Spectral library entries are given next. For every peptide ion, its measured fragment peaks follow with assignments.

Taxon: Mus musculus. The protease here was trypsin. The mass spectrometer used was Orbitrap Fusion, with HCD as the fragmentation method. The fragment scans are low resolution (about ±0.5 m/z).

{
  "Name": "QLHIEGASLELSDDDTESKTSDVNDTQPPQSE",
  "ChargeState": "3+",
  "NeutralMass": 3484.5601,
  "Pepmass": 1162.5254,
  "peak_list": [[212.13, 16], [226.11, 31], [283.21, 16], [305.19, 19], [313.02, 18], [323.07, 50], [362.09, 25, "b3-NH3"], [379.25, 40, "b3"], [385.10, 14], [410.20, 36], [429.17, 25], [443.13, 17], [460.11, 94, "y4"], [475.30, 20], [492.31, 21, "b4"], [539.24, 49, "y5-H2O"], [540.29, 17, "y5-H2O 13C"], [555.39, 13], [556.45, 13], [557.21, 1000, "y5"], [558.21, 153, "y5 13C"], [604.34, 15], [621.40, 27, "b5"], [667.28, 14], [685.30, 15], [732.29, 17], [749.40, 24, "b7"], [818.41, 13], [819.38, 15], [836.49, 24, "b8"], [844.34, 33], [845.40, 14], [914.45, 13], [931.54, 14], [949.55, 14], [986.09, 60], [1061.51, 22, "b10-NH3"], [1062.42, 25], [1068.09, 34], [1076.49, 26], [1078.63, 32, "b10"], [1081.43, 24], [1174.50, 25], [1177.72, 23, "b22-H2O^2"], [1186.61, 21, "b22^2"], [1191.55, 33, "b11"], [1223.41, 18], [1236.35, 22, "b23^2"], [1241.94, 15], [1278.34, 19], [1288.37, 58], [1289.20, 26], [1324.03, 38], [1342.09, 20], [1344.37, 18], [1350.33, 23], [1373.66, 25], [1392.08, 16], [1401.63, 31], [1447.36, 39], [1456.32, 88, "b27-H2O^2"], [1457.08, 45], [1465.35, 84, "b27^2"], [1466.17, 30]]
}
Certainty: near certain, 99%

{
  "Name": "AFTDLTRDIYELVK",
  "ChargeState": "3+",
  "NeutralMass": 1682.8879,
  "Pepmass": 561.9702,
  "peak_list": [[120.21, 120, "immonium F"], [129.10, 236, "y1-H2O"], [130.13, 108], [147.09, 239, "y1"], [173.17, 135], [191.09, 713, "a2"], [201.14, 99, "b2-H2O"], [217.07, 105], [219.09, 180, "b2"], [221.06, 60], [233.19, 73], [246.13, 106, "y2"], [320.25, 94, "b3"], [354.88, 57], [359.39, 64, "y3"], [366.13, 56], [374.16, 60], [394.17, 67, "b7-H2O^2"], [416.19, 80], [466.20, 99], [474.03, 68], [482.82, 82], [483.68, 65], [491.64, 65], [525.74, 181], [532.47, 171], [544.21, 218], [568.92, 195, "y9^2"], [625.48, 186, "y10^2"], [651.23, 120, "y5"], [654.16, 73], [662.98, 74], [682.77, 141, "y11^2"], [683.40, 109], [724.45, 159, "y12-H2O^2"], [733.46, 1000, "y12^2"], [734.46, 74], [738.21, 91], [795.56, 90], [797.87, 103, "y13-H2O^2"], [807.02, 183, "y13^2"], [808.83, 40], [811.76, 34], [814.38, 24], [815.45, 64], [897.74, 28], [907.42, 31], [908.38, 25], [920.42, 24, "b8"], [936.05, 31], [961.55, 39], [979.31, 29], [1006.56, 36], [1107.53, 108], [1108.40, 105], [1118.08, 28], [1163.21, 27], [1220.60, 56], [1221.55, 92], [1291.57, 32], [1319.78, 57], [1320.71, 42], [1337.63, 37], [1367.57, 31]]
}
Certainty: near certain, 99%